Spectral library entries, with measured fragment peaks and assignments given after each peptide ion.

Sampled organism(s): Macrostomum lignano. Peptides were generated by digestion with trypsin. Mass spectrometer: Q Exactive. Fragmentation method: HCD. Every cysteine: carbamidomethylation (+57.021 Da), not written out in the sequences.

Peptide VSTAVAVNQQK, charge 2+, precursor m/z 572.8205
<pre>
101.072 163 imm. Q;
102.055 78;
110.072 264;
129.066 122;
129.102 471 y1-H2O;
130.087 168 y1-NH3;
136.076 131;
141.102 82;
143.118 199;
145.097 129;
147.113 241 y1;
159.113 260 a2;
169.097 140 b2-H2O;
171.077 147;
171.113 247;
173.092 313;
175.119 224;
183.113 80;
185.093 131;
185.626 124;
187.108 203 b2;
195.113 79;
201.124 213;
209.331 367;
209.343 874;
216.098 490;
226.155 146;
240.134 67;
242.113 226;
242.150 148 int. AVA;
243.109 185;
248.150 335;
252.135 223;
254.150 177;
257.161 122 y2-H2O;
258.145 147 y2-NH3;
270.145 548 b3-H2O;
296.676 433;
315.203 156;
323.171 157;
331.161 206;
331.198 133 a4;
341.182 215 b4-H2O;
345.203 180;
359.193 204 b4;
386.203 179 y3-NH3;
398.240 246;
436.186 69;
495.294 279;
500.247 74 y4-NH3;
517.272 401 y4;
616.342 447 y5;
637.404 221;
687.380 1000 y6;
728.291 170;
734.457 170;
786.446 450 y7;
818.400 164;
829.341 130;
831.507 158;
857.481 225 y8;
915.456 119;
928.412 75;
958.532 133 y9
</pre>
How sure: 99%

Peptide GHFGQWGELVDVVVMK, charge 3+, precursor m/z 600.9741
<pre>
101.071 223 imm. Q;
102.055 278 imm. E;
110.072 164 imm. H;
115.051 78;
120.081 280 imm. F;
129.102 220 y1-H2O;
130.065 817;
130.087 143 y1-NH3;
132.081 164;
136.076 244;
147.113 352 y1;
159.092 1000 imm. W;
167.092 65 a2;
170.045 144;
171.150 145 int. VV-CO;
173.128 79;
178.062 91;
185.165 244 int. LV-CO;
186.088 76 int. GQ;
187.072 314 int. GE;
187.086 335;
187.108 79 int. VD-CO;
195.088 635 b2;
197.128 70;
199.144 160 int. VV;
201.123 63;
213.160 188 int. LV;
215.103 330 int. VD;
215.139 62;
246.124 189;
274.119 78;
278.153 641 y2;
314.171 970 int. VDV;
333.155 81 int. FGQ;
334.650 157;
342.156 279 b3;
343.164 141;
363.161 151;
373.151 82 int. WGE;
377.160 66 b7-NH3++;
377.222 667 y3;
385.245 152;
399.177 168 b4;
413.240 648 int. VDVV;
416.204 154;
476.289 355 y4;
519.677 62;
526.324 89;
527.237 426 b5;
553.319 74;
575.358 261 y5;
641.283 68;
682.360 63;
690.386 778 y6;
713.312 243 b6;
750.573 74;
770.334 242 b7;
789.454 592 y7;
795.445 69;
796.450 82;
871.382 152 a8;
899.382 699 b8;
902.537 243 y8;
1012.460 206 b9
</pre>
How sure: 99%